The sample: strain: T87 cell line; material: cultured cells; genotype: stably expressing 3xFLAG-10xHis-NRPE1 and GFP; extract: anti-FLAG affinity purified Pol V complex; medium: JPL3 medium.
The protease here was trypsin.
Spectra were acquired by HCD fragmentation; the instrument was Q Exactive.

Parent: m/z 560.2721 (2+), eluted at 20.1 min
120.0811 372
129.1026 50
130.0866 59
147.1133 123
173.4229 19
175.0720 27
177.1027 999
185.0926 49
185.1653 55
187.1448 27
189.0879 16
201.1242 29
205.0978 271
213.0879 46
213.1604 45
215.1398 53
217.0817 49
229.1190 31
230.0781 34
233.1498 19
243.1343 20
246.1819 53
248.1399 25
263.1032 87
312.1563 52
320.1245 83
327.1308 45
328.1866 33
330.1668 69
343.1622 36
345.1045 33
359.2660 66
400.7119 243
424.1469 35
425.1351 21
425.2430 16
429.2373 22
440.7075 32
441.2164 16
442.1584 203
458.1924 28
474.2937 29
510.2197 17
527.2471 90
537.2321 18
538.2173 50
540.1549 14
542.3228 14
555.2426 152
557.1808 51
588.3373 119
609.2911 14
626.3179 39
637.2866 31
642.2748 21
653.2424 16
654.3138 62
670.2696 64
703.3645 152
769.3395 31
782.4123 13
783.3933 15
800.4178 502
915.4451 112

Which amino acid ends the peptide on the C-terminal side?
Lysine (K).

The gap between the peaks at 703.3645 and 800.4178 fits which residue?
Gap: 97.0533 | Match: proline (P) | Residue mass: 97.0528

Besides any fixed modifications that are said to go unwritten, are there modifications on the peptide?
Nope.

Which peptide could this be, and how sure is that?
GFDPDNDLVK, 0.99

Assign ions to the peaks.
ion	m/z
y1	147.1133
y2	246.1819
y3	359.2660
y4	474.2937
y5	588.3373
y6	703.3645
y7	800.4178
y7++	400.7119
y8	915.4451
b2	205.0978
b3	320.1245
y1-H2O	129.1026
y1-NH3	130.0866
y7-H2O	782.4123
y7-NH3	783.3933
a2	177.1027
internal DP-CO	185.0926
internal LV-CO	185.1653
internal DL-CO	201.1242
internal DP	213.0879
internal LV	213.1604
internal DL	229.1190
internal DN	230.0781
internal FD	263.1032
internal PDN	327.1308
internal DLV	328.1866
internal NDL	343.1622
internal DND	345.1045
internal DPDN	442.1584
internal DNDL	458.1924
internal PDNDL	555.2426
internal PDNDLV	654.3138
F immonium	120.0811